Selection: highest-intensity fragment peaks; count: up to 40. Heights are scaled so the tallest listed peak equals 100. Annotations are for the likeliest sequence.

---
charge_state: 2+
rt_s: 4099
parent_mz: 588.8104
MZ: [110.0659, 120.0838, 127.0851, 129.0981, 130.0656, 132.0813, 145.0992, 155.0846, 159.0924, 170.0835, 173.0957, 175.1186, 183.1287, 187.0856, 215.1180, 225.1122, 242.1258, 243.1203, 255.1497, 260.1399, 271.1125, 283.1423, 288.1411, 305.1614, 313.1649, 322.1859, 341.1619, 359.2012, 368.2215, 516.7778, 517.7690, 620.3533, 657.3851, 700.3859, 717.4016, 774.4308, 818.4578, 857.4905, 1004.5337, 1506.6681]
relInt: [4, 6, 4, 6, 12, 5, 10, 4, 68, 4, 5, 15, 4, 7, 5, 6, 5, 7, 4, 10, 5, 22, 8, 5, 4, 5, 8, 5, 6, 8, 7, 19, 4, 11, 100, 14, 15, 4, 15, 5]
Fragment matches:
  175.1186 y1 +R
  322.1859 y2 +F
  620.3533 y5 +GQI
  717.4016 y6 +P
  359.2012 y6^2
  818.4578 y7 +T
  1004.5337 y8 +W
  305.1614 y2-17
  700.3859 y6-17
  155.0846 b2-18
  341.1619 b3-18
  145.0992 a2
  159.0924 imm(W)
First choice: ATWTPGQIFR, probability 99%
Molecular formula: C55H81N15O14; Calculated monoisotopic mass: 1175.6087 Da; Error: -2.1 ppm; Backbone bonds with an ion: 6 of 9; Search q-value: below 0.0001; Source protein: Phosphoribosylformylglycinamidine cyclo-ligase (purM, Q8NMJ0); Position in protein: 278-287; Neutral mass: 1175.606 Da; Order not shown by the fragments: A1-T2, G6-I8

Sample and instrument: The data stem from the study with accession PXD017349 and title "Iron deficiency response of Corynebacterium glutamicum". Sample origin: Corynebacterium glutamicum ATCC 13032. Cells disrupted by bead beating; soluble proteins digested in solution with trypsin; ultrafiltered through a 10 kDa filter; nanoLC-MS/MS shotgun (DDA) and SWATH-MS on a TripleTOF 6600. Sample details: strain: ATCC 13032; genotype: wild type; material: cells; medium: glucose minimal medium; time: late exponential phase; treatment: regular iron; dose: 36 µM iron. The digestion used trypsin. Measurements were performed with TripleTOF 6600 as the instrument.